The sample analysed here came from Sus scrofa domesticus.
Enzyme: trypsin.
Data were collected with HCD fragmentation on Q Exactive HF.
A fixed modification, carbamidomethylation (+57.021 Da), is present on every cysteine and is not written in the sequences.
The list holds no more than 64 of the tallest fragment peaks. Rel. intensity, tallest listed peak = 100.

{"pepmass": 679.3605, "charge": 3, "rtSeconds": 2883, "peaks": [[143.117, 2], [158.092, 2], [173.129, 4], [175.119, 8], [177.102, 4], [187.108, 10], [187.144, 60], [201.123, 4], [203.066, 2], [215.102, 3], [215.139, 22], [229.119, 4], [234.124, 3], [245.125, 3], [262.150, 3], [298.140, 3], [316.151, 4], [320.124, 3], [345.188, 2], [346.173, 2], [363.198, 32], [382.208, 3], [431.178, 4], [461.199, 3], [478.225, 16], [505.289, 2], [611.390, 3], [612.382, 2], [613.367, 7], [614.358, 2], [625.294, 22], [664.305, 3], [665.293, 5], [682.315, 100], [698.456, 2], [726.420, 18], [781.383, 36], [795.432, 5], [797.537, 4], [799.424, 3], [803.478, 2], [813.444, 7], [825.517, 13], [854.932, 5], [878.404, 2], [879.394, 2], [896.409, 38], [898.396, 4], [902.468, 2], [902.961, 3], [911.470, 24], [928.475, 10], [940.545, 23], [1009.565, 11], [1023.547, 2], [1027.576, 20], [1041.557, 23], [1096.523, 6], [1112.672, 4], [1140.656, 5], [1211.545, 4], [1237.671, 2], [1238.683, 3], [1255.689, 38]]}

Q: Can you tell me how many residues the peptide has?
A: Residues: 18.

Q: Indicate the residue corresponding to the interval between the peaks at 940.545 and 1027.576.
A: gap=87.031; residue=serine (S); residue mass=87.032

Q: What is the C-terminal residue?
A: R = arginine.

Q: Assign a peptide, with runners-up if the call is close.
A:
1) TLIERLVDSLDVGFDTSR | 99%

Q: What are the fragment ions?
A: [(175.12, "y1"), (262.15, "y2"), (363.20, "y3"), (478.23, "y4"), (625.29, "y5"), (682.32, "y6"), (781.38, "y7"), (896.41, "y8"), (1096.52, "y10"), (1211.55, "y11"), (854.93, "y15^2+"), (911.47, "y16^2+"), (215.14, "b2"), (613.37, "b5"), (825.52, "b7"), (940.55, "b8"), (1027.58, "b9"), (1140.66, "b10"), (1255.69, "b11"), (158.09, "y1-NH3"), (245.13, "y2-NH3"), (345.19, "y3-H2O"), (346.17, "y3-NH3"), (461.20, "y4-NH3"), (664.31, "y6-H2O"), (665.29, "y6-NH3"), (878.40, "y8-H2O"), (902.47, "y16-H2O^2+"), (902.96, "y16-NH3^2+"), (1009.57, "b9-H2O"), (505.29, "b9-H2O^2+"), (1237.67, "b11-H2O"), (187.14, "a2"), (1112.67, "a10"), (173.13, "int SL-CO"), (187.11, "int VD-CO"), (201.12, "int SL"), (203.07, "int DS"), (215.10, "int VD"), (229.12, "int LD"), (298.14, "int DSL-H2O"), (316.15, "int DSL"), (320.12, "int GFD"), (431.18, "int DSLD"), (1238.68, "b11-H2O 13C")]